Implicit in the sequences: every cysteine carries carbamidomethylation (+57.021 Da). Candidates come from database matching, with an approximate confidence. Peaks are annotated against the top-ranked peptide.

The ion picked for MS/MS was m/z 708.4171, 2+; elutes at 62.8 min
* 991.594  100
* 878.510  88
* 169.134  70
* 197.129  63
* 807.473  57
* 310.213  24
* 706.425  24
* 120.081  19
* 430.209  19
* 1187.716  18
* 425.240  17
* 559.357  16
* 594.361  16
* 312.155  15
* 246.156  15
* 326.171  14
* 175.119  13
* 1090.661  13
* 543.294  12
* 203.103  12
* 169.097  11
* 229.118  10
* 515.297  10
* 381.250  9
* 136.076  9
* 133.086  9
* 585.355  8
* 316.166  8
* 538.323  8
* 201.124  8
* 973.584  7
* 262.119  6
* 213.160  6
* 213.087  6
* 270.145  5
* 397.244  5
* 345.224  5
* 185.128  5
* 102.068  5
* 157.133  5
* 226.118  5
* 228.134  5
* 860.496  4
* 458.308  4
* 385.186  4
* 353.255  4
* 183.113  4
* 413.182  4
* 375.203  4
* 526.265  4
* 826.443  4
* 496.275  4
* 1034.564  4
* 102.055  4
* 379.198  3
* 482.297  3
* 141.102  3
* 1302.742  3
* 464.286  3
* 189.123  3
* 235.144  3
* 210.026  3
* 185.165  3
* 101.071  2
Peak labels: y1 at 175.119, y2 at 246.156, y3 at 345.224, y4 at 458.308, y5 at 559.357, y6 at 706.425, y7 at 807.473, y8 at 878.510, y9 at 991.594, y10 at 1090.661, y11 at 1187.716, y11^2 at 594.361, y12 at 1302.742, b2 at 229.118, b3 at 326.171, b4 at 425.240, b5 at 538.323, y8-H2O at 860.496, y9-H2O at 973.584, y11-H2O^2 at 585.355, a2 at 201.124, a4 at 397.244, LA-CO internal at 157.133, PV-CO internal at 169.134, LA internal at 185.128, VL-CO internal at 185.165, PV internal at 197.129, DP internal at 213.087, VL internal at 213.160, PVL internal at 310.213, DPV internal at 312.155, PVLA internal at 381.250, PVLAT internal at 482.297, imm. F at 120.081
ID: IDPVLATFTIVAR (prob. 0.99)
Modified residues: none | Monoisotopic mass: 1414.8184 Da | Precursor mass error: +0.9 ppm | Measured neutral mass: 1414.820 Da | Residues the ladder does not order: none

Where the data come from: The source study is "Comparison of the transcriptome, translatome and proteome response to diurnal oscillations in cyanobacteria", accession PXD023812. The biological source of the sample is Synechocystis sp. PCC 6803 substr. GT-I. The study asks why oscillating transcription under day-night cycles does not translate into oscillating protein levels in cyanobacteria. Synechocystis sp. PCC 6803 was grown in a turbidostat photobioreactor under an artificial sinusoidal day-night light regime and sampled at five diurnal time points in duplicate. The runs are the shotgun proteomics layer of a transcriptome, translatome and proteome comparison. The sample: strain: PCC 6803 substrain GT-I; material: cells; medium: BG-11; setting: turbidostat photobioreactor, artificial day-night light regime, 7% CO2. Enzymatic digestion was performed using trypsin. MS instrument: Q Exactive HF | fragmentation: HCD.